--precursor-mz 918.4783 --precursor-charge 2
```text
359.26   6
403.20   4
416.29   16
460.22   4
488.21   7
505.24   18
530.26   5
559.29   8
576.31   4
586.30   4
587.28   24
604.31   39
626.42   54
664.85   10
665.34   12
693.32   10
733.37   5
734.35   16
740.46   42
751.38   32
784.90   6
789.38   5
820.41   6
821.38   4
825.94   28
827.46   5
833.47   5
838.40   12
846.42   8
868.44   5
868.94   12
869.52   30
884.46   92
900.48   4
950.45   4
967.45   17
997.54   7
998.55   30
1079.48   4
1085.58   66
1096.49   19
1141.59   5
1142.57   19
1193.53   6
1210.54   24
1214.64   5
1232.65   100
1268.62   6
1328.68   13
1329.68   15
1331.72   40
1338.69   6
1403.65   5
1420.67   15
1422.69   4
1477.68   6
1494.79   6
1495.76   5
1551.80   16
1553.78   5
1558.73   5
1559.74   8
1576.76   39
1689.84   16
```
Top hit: GQVGYVFSEENPLGVIK [0.99]
Share of listed intensity explained: 72%
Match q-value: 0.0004
Order not fixed by the main ion series: G1-Q2, P12-L13
Peak labels:
```text
359.26   6 y3
403.20   4 ?
416.29   16 y4
460.22   4 ?
488.21   7 b5-NH3
505.24   18 b5
530.26   5 ?
559.29   8 ?
576.31   4 a6
586.30   4 b6-H2O
587.28   24 b6-NH3
604.31   39 b6
626.42   54 y6
664.85   10 ?
665.34   12 ?
693.32   10 ?
733.37   5 b7-H2O
734.35   16 b7-NH3
740.46   42 y7
751.38   32 b7
784.90   6 ?
789.38   5 ?
820.41   6 ?
821.38   4 b8-NH3
825.94   28 y15 2+
827.46   5 ?
833.47   5 ?
838.40   12 b8
846.42   8 ?
868.44   5 ?
868.94   12 ?
869.52   30 y8
884.46   92 ?
900.48   4 ?
950.45   4 ?
967.45   17 b9
997.54   7 ?
998.55   30 y9
1079.48   4 ?
1085.58   66 y10
1096.49   19 b10
1141.59   5 ?
1142.57   19 ?
1193.53   6 ?
1210.54   24 b11
1214.64   5 y11-H2O
1232.65   100 y11
1268.62   6 ?
1328.68   13 ?
1329.68   15 ?
1331.72   40 y12
1338.69   6 ?
1403.65   5 b13-NH3
1420.67   15 b13
1422.69   4 ?
1477.68   6 b14
1494.79   6 y13
1495.76   5 ?
1551.80   16 y14
1553.78   5 ?
1558.73   5 b15-H2O
1559.74   8 b15-NH3
1576.76   39 b15
1689.84   16 b16
```

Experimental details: Protease for the digest: trypsin. Instrument: LTQ Orbitrap Velos; fragmentation: CID.